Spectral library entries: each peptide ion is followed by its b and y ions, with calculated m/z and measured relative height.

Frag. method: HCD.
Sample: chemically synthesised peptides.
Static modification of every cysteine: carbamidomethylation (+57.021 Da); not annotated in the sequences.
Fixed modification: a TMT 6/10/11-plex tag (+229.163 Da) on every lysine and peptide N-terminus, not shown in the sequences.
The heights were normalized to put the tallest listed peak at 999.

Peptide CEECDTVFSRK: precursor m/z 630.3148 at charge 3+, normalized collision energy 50
266.692 : 20 (y2^2+), 376.276 : 869 (y1)
383.742 : 30 (y4^2+), 390.201 : 919 (b1)
433.276 : 20 (y5^2+), 483.800 : 90 (y6^2+)
519.243 : 959 (b2), 532.377 : 30 (y2)
619.409 : 40 (y3), 648.286 : 809 (b3)
766.477 : 80 (y4), 808.317 : 190 (b4)
865.546 : 30 (y5), 923.344 : 999 (b5)
966.593 : 70 (y6), 1024.391 : 130 (b6)
1081.620 : 20 (y7), 1123.460 : 20 (b7)

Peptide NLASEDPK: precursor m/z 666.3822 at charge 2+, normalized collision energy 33
344.213 : 110 (b1), 376.276 : 50 (y1)
457.297 : 90 (b2), 473.328 : 999 (y2)
528.334 : 80 (b3), 615.366 : 20 (b4)
744.409 : 30 (b5), 804.430 : 60 (y5)
859.436 : 659 (b6), 875.467 : 80 (y6)
988.551 : 20 (y7)

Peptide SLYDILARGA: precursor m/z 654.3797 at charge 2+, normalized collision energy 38
147.076 : 40 (y2), 303.178 : 50 (y3)
317.202 : 230 (b1), 374.215 : 60 (y4)
430.286 : 180 (b2), 487.299 : 70 (y5)
581.345 : 210 (b8^2+), 593.350 : 100 (b3)
600.383 : 709 (y6), 609.856 : 40 (b9^2+)
708.377 : 999 (b4), 715.410 : 80 (y7)
821.461 : 430 (b5), 878.473 : 130 (y8)
934.545 : 180 (b6), 991.557 : 110 (y9)
1005.582 : 80 (b7)

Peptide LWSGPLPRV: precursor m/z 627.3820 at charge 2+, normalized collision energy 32
118.086 : 20 (y1), 343.254 : 999 (b1)
371.240 : 202 (y3), 529.334 : 414 (b2)
568.843 : 515 (b8^2+), 581.377 : 131 (y5)
616.366 : 262 (b3), 638.398 : 232 (y6)
673.387 : 454 (b4), 725.430 : 464 (y7)
770.440 : 81 (b5), 883.524 : 868 (b6)
911.510 : 838 (y8)

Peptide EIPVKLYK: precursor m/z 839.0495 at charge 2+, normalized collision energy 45
359.213 : 999 (b1), 376.276 : 160 (y1)
472.297 : 290 (b2), 505.344 : 20 (y4^2+)
513.342 : 20 (b5^2+), 539.339 : 130 (y2)
569.350 : 80 (b3), 603.405 : 50 (y6^2+)
652.423 : 100 (y3), 668.418 : 60 (b4)
1009.681 : 50 (y4), 1025.676 : 60 (b5)
1108.749 : 20 (y5), 1138.760 : 10 (b6)
1205.802 : 70 (y6)

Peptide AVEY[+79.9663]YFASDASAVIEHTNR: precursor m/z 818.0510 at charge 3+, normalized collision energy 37
175.119 : 140 (y1), 264.138 : 80 (y4^2+)
289.162 : 50 (y2), 301.207 : 110 (b1)
385.201 : 50 (y6^2+), 390.210 : 140 (y3)
400.276 : 190 (b2), 434.735 : 40 (y7^2+)
527.268 : 360 (y4), 529.318 : 400 (b3)
656.311 : 280 (y5), 769.395 : 400 (y6)
772.348 : 719 (b4), 868.464 : 240 (y7)
935.411 : 999 (b5), 939.501 : 200 (y8)
1026.533 : 280 (y9), 1082.480 : 300 (b6)
1097.570 : 150 (y10), 1153.517 : 130 (b7)
1212.597 : 90 (y11), 1299.629 : 150 (y12)
1355.576 : 40 (b9), 1370.666 : 80 (y13)

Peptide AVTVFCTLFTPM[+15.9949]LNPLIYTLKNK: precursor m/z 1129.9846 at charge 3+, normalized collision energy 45
301.207 : 370 (b1), 376.276 : 180 (y1)
400.276 : 400 (b2), 490.319 : 160 (y2)
501.323 : 759 (b3), 600.392 : 999 (b4)
747.460 : 529 (b5), 774.500 : 40 (y9^2+)
847.577 : 150 (y3), 907.491 : 310 (b6)
960.661 : 90 (y4), 1008.539 : 330 (b7)
1061.708 : 90 (y5), 1121.623 : 160 (b8)
1224.772 : 150 (y6), 1268.691 : 100 (b9)
1337.856 : 60 (y7), 1547.993 : 40 (y9)

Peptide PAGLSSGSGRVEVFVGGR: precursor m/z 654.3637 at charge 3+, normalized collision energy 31
175.119 : 699 (y1), 232.140 : 50 (y2)
289.162 : 160 (y3), 388.230 : 160 (y4)
398.260 : 230 (b2), 455.282 : 170 (b3)
535.299 : 400 (y5), 538.304 : 70 (y10^2+)
550.307 : 519 (b10^2+), 568.366 : 170 (b4)
610.331 : 250 (y12^2+), 634.367 : 859 (y6)
664.362 : 639 (b12^2+), 697.363 : 270 (y14^2+)
713.896 : 500 (b13^2+), 742.430 : 180 (b6)
753.905 : 100 (y15^2+), 763.410 : 549 (y7)
782.416 : 490 (y16^2+), 787.430 : 899 (b14^2+)
799.451 : 190 (b7), 817.934 : 340 (y17^2+)
836.965 : 789 (b15^2+), 862.478 : 659 (y8)
865.475 : 420 (b16^2+), 886.483 : 200 (b8)
893.986 : 999 (b17^2+), 943.505 : 90 (b9)